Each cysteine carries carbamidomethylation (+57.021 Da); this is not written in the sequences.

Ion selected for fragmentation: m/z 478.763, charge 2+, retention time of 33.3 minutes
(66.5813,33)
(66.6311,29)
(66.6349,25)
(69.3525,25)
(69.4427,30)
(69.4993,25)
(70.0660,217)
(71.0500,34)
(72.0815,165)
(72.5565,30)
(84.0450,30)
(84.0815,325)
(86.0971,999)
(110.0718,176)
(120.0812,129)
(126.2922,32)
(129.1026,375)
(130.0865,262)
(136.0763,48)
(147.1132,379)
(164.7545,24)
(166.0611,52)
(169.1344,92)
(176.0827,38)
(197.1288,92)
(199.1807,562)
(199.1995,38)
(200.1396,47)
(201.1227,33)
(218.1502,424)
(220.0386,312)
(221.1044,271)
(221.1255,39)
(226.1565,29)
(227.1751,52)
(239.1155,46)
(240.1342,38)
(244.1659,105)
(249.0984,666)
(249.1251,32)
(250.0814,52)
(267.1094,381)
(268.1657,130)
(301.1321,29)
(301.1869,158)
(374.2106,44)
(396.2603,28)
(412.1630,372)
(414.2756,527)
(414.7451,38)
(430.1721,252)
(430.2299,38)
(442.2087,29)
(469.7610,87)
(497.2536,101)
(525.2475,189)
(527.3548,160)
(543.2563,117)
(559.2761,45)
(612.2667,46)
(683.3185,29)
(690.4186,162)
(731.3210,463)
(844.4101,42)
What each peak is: {"y1 +K": 147.11, "y2 +A": 218.15, "y4 +PV": 414.28, "y5 +L": 527.35, "y6 +Y": 690.42, "b2 +EH": 267.11, "b3 +Y": 430.17, "b4 +L": 543.26, "y1-H2O": 129.10, "y1-NH3": 130.09, "y2-H2O": 200.14, "y2-NH3": 201.12, "y4-H2O": 396.26, "b2-H2O": 249.10, "b3-H2O": 412.16, "b4-H2O": 525.25, "a2": 239.12, "parent-H2O²⁺": 469.76, "int PV-CO": 169.13, "int PV": 197.13, "int PVA": 268.17, "int HY": 301.13, "int YLP": 374.21, "imm P": 70.07, "imm V": 72.08, "imm E-H2O": 84.05, "imm K-NH3": 84.08, "imm L/I": 86.10, "imm H": 110.07, "imm Y": 136.08}
Ranked matches:
* EHYLPVAK, high, 99%
PTMs: none | Formula: C45H69N11O12 | Theoretical neutral mass: 955.5127 Da | Matched intensity: 69% | Backbone bonds with an ion: 5 of 7 | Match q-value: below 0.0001 | Observed mass: 955.511 Da | Stretches of unproven order: E1-H2, P5-V6

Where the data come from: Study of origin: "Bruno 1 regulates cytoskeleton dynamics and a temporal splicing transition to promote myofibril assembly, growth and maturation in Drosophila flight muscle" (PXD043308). This one is from Drosophila melanogaster. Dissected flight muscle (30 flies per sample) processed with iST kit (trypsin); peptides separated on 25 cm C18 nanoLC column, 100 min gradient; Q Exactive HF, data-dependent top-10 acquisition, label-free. Proteins were digested with trypsin. Spectra were recorded on Q Exactive HF using HCD fragmentation.